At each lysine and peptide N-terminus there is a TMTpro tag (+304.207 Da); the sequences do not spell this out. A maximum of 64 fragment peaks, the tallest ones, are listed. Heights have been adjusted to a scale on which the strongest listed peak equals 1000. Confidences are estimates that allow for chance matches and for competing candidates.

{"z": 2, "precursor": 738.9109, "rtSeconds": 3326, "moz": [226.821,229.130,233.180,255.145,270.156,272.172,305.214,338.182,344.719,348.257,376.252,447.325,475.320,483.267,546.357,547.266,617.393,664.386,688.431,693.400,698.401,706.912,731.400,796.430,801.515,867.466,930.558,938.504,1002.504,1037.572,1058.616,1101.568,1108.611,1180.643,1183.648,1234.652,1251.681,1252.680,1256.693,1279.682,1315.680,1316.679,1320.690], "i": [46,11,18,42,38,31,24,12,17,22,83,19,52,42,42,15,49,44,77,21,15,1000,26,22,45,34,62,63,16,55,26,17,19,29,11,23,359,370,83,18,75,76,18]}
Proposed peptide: AVAAALEQM(ox)PR
ID confidence: almost certain, 99%
Intensity explained: 58%; Cleavages seen: 9 of 10; Stretches of unproven order: P10-R11
Ions assigned: y2 = 272.17; y4 = 547.27; y9 = 1002.50; y10 = 1101.57; b1 = 376.25; b2 = 475.32; b3 = 546.36; b4 = 617.39; b5 = 688.43; b6 = 801.52; b7 = 930.56; b8 = 1058.62; y2-NH3 = 255.15; y4-CH4SO = 483.27; y7-CH4SO = 796.43; y8-CH4SO = 867.47; y9-CH4SO = 938.50; y10-CH4SO = 1037.57; a1 = 348.26; a2 = 447.33; p-CH4SO++ = 706.91; whole tag = 305.21

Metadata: Digest: trypsin. Spectra were acquired on Orbitrap Fusion Lumos.